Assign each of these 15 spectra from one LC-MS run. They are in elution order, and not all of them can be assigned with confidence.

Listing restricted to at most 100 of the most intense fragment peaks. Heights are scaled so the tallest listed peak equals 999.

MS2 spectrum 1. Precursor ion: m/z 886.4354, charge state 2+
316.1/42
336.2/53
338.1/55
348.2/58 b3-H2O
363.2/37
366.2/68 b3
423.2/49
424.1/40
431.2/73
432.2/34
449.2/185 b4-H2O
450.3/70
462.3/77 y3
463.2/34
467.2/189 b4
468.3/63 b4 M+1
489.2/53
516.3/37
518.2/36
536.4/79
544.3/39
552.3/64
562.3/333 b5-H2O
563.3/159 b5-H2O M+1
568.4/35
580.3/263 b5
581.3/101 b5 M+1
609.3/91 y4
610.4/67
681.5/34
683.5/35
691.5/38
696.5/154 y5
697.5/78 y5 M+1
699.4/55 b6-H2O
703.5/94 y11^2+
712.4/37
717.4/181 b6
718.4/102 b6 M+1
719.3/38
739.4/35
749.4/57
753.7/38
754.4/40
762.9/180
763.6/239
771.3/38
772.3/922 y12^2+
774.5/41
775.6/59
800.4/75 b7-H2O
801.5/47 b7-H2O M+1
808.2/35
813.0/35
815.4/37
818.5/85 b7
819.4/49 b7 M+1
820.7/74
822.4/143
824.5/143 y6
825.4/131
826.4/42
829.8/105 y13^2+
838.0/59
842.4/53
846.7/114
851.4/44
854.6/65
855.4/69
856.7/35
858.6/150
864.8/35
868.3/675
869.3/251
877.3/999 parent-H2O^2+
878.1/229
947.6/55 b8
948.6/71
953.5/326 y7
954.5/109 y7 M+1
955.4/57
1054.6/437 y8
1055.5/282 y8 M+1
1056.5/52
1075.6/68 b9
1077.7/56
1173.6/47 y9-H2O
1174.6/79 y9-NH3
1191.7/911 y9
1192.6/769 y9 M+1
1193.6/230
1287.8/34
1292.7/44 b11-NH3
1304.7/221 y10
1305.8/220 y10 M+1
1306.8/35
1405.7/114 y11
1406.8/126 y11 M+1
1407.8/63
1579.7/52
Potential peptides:
1. LDHTIHTEQSFTWR at M+1	99%
Bonds covered: 11 of 13

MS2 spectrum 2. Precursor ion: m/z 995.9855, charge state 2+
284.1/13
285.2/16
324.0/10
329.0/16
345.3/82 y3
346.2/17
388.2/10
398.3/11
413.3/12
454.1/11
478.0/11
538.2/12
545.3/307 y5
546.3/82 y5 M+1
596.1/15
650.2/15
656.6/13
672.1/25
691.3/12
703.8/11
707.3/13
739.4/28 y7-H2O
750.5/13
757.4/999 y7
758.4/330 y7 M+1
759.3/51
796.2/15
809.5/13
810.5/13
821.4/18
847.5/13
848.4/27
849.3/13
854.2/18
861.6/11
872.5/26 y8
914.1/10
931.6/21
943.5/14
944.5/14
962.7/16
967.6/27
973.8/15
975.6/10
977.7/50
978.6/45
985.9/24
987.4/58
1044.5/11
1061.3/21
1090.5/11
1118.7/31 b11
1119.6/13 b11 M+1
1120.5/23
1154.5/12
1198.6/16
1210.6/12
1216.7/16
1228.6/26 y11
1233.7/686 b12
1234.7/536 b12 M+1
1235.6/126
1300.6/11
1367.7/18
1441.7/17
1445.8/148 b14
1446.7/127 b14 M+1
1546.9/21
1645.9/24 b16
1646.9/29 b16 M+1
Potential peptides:
1. GRGYVSAALNEDPDAEIGR at M+1	80%
2. GRGYVSAALN[+0.9840]EDPDAEIGR	10%

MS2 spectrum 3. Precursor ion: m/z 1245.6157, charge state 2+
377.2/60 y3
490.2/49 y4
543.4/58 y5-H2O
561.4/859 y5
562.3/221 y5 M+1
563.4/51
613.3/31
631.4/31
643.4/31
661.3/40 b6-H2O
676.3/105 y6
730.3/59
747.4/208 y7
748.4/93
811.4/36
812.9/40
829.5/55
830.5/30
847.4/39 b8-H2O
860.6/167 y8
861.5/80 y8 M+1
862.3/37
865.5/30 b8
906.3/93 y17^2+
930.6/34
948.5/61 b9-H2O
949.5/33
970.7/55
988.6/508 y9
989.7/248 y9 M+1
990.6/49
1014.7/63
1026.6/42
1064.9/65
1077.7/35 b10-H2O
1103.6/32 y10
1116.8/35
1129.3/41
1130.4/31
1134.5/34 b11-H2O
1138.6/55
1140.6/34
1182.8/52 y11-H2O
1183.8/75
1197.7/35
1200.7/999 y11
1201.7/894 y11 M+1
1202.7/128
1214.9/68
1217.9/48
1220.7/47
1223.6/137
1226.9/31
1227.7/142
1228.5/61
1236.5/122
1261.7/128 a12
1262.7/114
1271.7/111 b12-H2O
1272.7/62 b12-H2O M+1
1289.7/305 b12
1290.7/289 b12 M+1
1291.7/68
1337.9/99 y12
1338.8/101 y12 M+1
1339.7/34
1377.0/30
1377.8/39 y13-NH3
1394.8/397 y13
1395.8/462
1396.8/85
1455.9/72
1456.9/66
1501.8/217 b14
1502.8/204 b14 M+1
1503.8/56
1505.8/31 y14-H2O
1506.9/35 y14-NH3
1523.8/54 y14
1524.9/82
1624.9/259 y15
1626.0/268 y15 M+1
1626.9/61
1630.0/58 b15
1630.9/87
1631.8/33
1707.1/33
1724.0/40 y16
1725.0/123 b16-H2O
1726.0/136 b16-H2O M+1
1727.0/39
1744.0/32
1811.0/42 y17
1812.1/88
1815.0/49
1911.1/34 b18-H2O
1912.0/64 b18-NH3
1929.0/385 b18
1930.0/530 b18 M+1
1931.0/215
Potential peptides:
1. TLFTSESVTEGHPDKIADAISDR at M+1	99%
Bonds covered: 15 of 22

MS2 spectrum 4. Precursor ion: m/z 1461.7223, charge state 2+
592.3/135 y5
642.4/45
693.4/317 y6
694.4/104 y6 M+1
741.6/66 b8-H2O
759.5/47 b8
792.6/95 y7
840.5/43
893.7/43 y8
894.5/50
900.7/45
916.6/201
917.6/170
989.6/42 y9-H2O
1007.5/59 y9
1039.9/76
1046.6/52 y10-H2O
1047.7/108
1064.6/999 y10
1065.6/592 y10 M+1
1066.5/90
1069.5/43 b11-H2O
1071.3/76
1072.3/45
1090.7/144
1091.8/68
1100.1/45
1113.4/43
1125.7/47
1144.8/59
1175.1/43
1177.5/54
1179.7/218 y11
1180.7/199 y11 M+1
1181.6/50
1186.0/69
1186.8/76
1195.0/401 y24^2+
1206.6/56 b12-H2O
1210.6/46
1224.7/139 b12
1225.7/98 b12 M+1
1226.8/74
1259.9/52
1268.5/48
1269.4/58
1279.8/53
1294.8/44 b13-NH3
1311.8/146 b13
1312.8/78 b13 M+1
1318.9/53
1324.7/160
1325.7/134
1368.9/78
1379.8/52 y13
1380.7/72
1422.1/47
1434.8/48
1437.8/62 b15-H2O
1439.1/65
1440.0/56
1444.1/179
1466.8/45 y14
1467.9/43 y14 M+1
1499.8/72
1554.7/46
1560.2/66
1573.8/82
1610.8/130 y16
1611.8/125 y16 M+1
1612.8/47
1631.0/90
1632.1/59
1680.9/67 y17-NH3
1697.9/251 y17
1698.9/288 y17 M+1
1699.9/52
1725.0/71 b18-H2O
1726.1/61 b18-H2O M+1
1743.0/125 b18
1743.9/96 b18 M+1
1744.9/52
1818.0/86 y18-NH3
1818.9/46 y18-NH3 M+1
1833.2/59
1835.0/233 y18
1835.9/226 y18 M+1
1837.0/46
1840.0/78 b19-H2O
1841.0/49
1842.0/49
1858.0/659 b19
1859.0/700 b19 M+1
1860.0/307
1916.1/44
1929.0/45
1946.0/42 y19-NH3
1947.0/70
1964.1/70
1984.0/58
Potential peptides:
1. VSVTFPGAVTQHSGSSTVDGNTVTWTSAK at M+1	75%
2. VSVTFPGAVTQHSGSSTVDGN[+0.9840]TVTWTSAK	25%

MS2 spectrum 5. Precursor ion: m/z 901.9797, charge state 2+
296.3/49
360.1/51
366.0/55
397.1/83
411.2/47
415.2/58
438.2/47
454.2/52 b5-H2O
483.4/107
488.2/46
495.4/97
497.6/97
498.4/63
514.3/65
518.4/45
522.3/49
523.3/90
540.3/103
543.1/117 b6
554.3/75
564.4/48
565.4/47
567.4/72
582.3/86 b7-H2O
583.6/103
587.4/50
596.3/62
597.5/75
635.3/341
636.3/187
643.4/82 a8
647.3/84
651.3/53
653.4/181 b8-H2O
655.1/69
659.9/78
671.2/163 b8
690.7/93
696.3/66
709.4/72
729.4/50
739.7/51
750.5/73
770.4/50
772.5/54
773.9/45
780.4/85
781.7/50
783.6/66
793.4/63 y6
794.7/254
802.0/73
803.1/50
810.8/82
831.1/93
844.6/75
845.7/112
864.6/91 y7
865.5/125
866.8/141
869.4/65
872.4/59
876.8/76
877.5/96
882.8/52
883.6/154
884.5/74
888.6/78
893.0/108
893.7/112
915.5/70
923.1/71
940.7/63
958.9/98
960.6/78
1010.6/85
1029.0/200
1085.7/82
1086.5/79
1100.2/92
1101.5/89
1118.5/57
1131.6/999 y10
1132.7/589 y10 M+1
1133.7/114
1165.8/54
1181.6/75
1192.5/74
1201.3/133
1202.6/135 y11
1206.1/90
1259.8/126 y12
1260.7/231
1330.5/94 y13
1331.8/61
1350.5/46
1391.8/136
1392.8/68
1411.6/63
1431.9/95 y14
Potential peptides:
1. VLASTAGAPVAAFENLDR at M+1	90%
Bonds covered: 7 of 17

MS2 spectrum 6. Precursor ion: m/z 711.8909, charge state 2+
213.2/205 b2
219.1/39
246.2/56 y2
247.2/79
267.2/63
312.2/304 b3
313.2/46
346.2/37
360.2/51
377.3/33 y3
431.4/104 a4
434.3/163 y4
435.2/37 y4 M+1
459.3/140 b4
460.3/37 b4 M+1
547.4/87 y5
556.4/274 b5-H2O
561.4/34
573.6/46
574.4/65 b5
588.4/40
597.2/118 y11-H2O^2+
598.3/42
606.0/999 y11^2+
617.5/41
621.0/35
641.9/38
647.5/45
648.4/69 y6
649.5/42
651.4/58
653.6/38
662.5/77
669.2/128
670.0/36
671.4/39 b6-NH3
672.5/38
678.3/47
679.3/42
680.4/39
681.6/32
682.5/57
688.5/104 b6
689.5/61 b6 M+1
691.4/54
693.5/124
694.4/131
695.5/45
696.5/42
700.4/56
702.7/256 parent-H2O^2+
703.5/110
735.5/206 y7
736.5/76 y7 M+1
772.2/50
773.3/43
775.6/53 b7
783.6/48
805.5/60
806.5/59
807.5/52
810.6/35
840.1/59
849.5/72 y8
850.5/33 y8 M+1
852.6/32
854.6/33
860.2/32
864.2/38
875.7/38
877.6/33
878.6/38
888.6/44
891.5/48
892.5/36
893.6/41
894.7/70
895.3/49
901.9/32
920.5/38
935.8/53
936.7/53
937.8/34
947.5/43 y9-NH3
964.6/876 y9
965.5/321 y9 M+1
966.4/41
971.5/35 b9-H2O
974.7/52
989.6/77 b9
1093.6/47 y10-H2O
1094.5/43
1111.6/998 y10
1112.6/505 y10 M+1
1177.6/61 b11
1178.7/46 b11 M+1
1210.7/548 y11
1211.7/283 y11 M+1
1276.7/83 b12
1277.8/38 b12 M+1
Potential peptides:
1. VIVFN[+0.9840]NSTLGMVK	65%
2. VIVFNN[+0.9840]STLGMVK	35%

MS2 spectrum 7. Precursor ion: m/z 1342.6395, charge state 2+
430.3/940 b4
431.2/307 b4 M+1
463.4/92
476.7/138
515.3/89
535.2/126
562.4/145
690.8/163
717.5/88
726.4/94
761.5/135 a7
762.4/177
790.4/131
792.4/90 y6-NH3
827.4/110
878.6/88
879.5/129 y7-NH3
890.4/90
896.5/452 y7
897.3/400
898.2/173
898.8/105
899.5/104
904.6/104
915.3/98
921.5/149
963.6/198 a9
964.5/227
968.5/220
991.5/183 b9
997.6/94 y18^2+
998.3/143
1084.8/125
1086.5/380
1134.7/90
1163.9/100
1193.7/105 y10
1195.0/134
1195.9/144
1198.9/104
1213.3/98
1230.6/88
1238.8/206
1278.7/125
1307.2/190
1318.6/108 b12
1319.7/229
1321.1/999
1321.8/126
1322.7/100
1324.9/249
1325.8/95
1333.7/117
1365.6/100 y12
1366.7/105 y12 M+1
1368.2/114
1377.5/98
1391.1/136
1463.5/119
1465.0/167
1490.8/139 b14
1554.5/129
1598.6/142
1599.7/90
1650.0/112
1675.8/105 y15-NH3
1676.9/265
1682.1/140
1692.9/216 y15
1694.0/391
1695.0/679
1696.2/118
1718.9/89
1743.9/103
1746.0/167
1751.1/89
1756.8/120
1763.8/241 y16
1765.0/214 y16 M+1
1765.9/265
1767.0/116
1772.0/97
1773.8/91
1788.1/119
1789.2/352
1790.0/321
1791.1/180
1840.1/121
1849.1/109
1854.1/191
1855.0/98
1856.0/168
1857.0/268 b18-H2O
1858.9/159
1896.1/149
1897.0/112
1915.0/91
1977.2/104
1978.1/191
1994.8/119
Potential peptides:
1. TGRDPYVMAPMVATPAESTWFAER at M+1	85%
Bonds covered: 7 of 23

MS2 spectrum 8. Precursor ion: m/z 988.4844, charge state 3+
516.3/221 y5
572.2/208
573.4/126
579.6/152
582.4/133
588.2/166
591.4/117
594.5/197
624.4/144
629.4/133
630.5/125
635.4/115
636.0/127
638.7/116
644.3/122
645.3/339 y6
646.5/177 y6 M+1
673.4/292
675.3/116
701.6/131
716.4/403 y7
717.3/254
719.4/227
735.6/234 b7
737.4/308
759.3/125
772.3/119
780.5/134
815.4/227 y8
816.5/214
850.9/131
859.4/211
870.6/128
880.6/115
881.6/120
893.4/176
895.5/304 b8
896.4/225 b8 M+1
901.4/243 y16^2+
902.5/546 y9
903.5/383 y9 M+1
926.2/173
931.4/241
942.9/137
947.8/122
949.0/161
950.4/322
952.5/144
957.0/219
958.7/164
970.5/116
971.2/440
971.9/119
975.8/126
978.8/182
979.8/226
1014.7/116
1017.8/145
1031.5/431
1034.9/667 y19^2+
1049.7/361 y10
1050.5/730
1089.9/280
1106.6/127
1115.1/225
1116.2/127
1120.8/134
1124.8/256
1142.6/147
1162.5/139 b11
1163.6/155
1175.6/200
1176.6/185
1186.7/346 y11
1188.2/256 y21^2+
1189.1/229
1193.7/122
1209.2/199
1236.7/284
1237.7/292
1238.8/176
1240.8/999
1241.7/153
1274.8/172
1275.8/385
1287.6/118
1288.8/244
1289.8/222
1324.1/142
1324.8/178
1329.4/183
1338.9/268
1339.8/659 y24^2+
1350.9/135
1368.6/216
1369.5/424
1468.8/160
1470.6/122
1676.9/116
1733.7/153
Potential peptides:
1. VKGSDTFC[+57.0215]PLGPWMVTHFSVAEAGNVR at M+1	99%
Bonds covered: 12 of 26

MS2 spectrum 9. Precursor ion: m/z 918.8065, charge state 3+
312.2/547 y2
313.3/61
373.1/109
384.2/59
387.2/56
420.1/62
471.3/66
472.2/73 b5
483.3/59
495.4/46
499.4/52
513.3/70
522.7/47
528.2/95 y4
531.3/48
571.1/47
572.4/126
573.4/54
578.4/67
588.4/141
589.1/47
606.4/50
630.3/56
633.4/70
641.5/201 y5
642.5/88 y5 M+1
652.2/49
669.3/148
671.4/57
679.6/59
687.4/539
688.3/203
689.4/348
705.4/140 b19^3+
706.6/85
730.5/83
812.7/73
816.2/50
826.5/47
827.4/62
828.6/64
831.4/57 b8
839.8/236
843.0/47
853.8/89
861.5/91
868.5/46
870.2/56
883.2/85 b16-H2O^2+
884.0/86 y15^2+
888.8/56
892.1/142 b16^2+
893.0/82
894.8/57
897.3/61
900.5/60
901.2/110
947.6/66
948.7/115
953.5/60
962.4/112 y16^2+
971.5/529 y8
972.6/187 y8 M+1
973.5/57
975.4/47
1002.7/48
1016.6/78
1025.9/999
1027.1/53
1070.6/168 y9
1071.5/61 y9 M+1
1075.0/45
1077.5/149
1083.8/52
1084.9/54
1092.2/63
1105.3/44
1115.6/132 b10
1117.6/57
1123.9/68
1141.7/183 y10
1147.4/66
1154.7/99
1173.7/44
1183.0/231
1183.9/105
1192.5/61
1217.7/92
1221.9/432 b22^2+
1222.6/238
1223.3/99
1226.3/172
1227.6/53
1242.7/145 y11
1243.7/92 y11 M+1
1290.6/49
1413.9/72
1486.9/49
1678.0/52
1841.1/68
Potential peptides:
1. GLSLTDEDRKPWLTAVGSWLTDHR at M+1	99%
Bonds covered: 11 of 23

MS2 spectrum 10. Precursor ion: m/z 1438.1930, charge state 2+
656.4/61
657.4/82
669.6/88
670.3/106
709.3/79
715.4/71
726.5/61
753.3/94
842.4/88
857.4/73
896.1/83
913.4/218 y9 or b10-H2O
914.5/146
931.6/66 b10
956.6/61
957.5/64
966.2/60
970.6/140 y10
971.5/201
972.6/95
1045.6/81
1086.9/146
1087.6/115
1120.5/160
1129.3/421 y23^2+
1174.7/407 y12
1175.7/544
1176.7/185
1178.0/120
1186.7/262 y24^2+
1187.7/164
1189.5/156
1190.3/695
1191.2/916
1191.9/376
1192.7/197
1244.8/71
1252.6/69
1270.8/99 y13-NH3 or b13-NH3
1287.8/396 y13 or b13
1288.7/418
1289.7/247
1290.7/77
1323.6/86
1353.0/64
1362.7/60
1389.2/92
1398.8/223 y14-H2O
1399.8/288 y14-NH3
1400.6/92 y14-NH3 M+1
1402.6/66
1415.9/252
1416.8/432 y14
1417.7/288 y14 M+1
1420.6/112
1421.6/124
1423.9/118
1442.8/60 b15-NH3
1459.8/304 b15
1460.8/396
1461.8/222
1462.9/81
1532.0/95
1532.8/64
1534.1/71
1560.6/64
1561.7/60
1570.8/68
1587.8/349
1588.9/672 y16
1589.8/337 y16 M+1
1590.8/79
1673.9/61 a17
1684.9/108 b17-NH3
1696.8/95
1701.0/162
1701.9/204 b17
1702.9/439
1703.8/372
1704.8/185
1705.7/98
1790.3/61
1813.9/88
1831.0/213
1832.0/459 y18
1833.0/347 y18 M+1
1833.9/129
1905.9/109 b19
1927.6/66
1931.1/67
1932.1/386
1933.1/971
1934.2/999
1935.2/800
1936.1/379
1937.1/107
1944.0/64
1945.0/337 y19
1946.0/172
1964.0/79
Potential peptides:
1. VMSADDAAGLIKDGDQ[+0.9840]IGFGGFTGSGYPK	65%
2. VMSADDAAGLIKDGDQIGFGGFTGSGYPK at M+1	20%

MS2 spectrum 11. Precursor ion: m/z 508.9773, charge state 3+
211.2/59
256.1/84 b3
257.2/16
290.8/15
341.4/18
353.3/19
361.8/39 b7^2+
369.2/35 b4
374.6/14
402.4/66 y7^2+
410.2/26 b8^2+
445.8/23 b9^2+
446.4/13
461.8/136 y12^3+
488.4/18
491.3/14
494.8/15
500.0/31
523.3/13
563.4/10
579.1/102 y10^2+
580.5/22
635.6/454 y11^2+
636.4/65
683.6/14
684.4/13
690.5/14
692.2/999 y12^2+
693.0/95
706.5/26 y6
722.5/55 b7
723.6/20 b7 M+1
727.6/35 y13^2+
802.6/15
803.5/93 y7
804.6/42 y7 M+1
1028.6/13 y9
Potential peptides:
1. AALLKPQPAFDIIK	99%
Bonds covered: 8 of 13

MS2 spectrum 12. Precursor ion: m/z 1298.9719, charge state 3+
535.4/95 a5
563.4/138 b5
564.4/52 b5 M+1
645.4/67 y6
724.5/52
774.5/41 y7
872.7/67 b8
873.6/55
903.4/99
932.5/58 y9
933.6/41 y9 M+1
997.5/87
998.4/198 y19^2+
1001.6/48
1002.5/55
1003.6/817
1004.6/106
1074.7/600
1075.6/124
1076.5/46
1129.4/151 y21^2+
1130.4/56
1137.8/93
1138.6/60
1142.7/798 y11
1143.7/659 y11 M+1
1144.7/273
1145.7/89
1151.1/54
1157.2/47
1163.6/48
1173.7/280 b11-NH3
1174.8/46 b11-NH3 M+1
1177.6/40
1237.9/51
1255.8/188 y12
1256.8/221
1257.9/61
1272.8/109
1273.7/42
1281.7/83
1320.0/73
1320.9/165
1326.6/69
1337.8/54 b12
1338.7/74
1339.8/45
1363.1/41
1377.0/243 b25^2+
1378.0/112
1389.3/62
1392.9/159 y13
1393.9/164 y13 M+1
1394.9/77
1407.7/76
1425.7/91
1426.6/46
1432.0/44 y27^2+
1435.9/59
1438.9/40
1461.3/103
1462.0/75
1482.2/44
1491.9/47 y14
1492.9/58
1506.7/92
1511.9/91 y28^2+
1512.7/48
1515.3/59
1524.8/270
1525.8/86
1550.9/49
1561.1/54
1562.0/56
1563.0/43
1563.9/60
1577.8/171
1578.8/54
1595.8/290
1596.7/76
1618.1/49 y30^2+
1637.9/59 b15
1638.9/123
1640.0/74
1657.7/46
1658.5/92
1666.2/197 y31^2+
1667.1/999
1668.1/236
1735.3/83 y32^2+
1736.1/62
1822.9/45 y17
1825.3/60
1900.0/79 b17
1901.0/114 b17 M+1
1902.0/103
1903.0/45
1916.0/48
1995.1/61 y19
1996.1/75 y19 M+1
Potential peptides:
1. AIQLHPLVC[+57.0215]SAFNADFDGDQ[+0.9840]MAVHLPLSAEAQAEAR at M+1	45%
2. AIQLHPLVC[+57.0215]SAFN[+0.9840]ADFDGDQMAVHLPLSAEAQAEAR at M+1	35%
3. AIQLHPLVC[+57.0215]SAFNADFDGDQMAVHLPLSAEAQAEAR at M+2	5%

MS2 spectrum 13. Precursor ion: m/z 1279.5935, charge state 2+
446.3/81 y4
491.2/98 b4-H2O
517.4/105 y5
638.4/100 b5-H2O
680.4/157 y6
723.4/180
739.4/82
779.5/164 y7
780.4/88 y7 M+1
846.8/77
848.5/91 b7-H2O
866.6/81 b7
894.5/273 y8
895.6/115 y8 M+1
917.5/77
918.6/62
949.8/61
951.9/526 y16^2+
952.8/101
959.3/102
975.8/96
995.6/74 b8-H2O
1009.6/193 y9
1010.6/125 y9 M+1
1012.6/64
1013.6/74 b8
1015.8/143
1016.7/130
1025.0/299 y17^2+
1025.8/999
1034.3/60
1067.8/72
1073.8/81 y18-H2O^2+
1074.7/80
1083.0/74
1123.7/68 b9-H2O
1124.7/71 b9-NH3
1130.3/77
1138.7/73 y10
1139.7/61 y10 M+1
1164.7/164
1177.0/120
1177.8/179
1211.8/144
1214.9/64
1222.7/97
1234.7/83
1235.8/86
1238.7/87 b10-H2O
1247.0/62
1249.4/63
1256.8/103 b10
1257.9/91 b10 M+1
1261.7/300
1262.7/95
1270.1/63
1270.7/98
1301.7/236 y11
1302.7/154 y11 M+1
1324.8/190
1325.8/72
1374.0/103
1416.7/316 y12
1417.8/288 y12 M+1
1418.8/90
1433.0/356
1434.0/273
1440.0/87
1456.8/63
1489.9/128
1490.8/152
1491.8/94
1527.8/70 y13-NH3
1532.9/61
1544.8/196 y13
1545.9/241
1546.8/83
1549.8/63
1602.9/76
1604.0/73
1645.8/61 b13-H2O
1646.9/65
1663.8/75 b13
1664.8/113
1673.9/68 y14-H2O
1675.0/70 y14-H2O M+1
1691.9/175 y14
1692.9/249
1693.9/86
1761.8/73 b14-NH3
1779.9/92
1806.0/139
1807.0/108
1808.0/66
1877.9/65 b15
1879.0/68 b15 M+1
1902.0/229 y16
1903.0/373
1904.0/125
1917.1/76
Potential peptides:
1. ETYDFPIFKDYEDDVYAAVEK at M+1	99%
Bonds covered: 13 of 20

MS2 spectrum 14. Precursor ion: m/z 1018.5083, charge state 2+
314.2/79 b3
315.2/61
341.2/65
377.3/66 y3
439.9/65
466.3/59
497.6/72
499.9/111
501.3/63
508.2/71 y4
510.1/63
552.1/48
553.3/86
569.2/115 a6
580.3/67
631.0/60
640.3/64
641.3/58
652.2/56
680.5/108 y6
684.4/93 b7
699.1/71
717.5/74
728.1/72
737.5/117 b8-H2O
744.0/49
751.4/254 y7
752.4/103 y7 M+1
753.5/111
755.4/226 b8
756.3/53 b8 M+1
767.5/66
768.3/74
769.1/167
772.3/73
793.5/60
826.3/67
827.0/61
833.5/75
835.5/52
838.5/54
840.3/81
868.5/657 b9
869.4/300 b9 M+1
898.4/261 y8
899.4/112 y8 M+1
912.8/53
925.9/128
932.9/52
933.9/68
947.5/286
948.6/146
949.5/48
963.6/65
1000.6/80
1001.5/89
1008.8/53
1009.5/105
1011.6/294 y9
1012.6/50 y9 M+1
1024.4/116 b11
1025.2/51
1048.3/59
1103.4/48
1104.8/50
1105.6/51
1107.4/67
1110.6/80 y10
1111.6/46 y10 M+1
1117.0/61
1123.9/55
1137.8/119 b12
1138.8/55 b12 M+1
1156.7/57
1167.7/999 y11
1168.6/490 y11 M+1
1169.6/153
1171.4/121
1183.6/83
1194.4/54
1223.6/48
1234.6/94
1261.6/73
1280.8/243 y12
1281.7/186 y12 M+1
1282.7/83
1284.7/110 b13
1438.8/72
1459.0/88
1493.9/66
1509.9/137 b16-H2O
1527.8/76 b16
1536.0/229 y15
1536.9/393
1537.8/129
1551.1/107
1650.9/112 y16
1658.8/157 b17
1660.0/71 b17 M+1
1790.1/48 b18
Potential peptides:
1. ALEADPSAIGVLM[+15.9949]ATAMMAR at M+1	99%
Bonds covered: 14 of 19

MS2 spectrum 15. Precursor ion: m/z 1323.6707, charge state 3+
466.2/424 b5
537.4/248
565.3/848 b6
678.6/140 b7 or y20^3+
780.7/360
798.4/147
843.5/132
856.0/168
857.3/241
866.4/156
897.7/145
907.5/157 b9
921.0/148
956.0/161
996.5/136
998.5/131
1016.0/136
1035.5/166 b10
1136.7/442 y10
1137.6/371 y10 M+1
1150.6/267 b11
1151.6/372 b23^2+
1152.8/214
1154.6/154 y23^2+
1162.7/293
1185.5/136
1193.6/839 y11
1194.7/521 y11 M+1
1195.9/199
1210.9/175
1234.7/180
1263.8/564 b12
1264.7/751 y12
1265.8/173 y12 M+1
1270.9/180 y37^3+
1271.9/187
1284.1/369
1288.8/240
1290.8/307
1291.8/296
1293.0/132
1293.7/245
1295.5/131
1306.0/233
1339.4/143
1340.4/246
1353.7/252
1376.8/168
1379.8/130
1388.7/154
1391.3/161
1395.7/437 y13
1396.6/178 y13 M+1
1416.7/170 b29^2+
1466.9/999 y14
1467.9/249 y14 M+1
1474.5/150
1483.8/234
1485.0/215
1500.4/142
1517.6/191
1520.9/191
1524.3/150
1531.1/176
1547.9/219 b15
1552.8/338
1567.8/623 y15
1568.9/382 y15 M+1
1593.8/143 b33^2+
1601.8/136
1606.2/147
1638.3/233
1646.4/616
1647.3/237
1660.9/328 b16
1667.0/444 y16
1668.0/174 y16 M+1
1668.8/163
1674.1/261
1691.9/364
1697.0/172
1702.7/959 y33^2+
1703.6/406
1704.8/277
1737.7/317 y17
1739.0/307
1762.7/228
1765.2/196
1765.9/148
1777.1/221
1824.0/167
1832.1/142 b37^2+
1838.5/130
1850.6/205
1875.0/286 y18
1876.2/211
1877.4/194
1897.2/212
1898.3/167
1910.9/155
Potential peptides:
1. SALGHVITQQDIGQVISSTASHAVTAMAGPSGLVFETMR at M+1	65%
2. SALGHVITQQDIGQ[+0.9840]VISSTASHAVTAMAGPSGLVFETMR	35%

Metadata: The sample was prepared from Cutibacterium granulosum DSM 20700. Enzymatic digestion was performed using trypsin. Fragmentation was carried out by CID, with Orbitrap Fusion Lumos as the instrument. Fragment tolerance: 0.5 m/z.